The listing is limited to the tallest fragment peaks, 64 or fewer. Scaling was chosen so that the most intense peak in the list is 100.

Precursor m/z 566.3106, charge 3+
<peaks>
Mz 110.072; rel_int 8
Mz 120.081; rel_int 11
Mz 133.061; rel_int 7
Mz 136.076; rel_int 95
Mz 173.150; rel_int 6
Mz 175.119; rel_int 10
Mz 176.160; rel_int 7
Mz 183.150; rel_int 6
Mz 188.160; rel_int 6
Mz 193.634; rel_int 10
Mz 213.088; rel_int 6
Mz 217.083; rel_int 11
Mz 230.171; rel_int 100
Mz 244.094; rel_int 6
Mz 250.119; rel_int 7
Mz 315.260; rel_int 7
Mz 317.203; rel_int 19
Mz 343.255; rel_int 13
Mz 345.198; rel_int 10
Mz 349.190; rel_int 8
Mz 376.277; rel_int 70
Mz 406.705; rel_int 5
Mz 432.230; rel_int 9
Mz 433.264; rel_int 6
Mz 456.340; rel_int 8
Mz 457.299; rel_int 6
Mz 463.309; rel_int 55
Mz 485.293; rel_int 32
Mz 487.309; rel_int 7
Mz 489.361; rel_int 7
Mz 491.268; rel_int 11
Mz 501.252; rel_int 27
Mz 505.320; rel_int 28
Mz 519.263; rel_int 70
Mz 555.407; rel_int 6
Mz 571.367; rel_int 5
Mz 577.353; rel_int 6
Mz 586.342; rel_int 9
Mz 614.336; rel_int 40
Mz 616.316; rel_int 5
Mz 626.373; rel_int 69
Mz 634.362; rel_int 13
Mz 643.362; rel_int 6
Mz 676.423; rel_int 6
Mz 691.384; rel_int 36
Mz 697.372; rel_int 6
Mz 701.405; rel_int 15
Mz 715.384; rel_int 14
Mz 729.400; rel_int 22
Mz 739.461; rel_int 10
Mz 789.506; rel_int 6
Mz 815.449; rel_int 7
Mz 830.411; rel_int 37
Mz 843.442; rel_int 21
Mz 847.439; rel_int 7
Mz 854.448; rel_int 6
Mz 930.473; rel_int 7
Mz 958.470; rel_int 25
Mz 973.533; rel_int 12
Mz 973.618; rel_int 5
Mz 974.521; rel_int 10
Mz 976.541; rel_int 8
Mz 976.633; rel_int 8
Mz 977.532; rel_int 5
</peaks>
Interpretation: [TMT6plex]-SPAETDQIYSK[TMT6plex] 99%
Modified residues: a TMT 6/10/11-plex tag on the N-terminus and a TMT 6/10/11-plex tag on K11; Elemental formula: C69[13C]8H123N15[15N]2O25; Calculated monoisotopic mass: 1695.9085 Da; Mass error: +0.9 ppm; Explained intensity: 54%; Cleavages seen: 9 of 10; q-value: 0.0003; Source protein: Ribosome quality control complex subunit 2 (RQC2, Q12532); Species: Saccharomyces cerevisiae; Residues whose order the peaks leave open: P2-A3
Fragment ions:
376.277,y1+
463.309,y2+
626.373,y3+
739.461,y4+
317.203,b1+
485.293,b3+
614.336,b4+
715.384,b5+
830.411,b6+
958.470,b7+
697.372,b5-H2O+
457.299,a3+
586.342,a4+
930.473,a7+
217.083,int TD
244.094,int DQ
136.076,imm(Y)
230.171,intact tag

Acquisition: The sample is from Saccharomyces cerevisiae. Experimental condition: strain: BY4743 (diploid); material: isolated nuclei. The proteins had been digested by trypsin. The measurements were made on Q Exactive.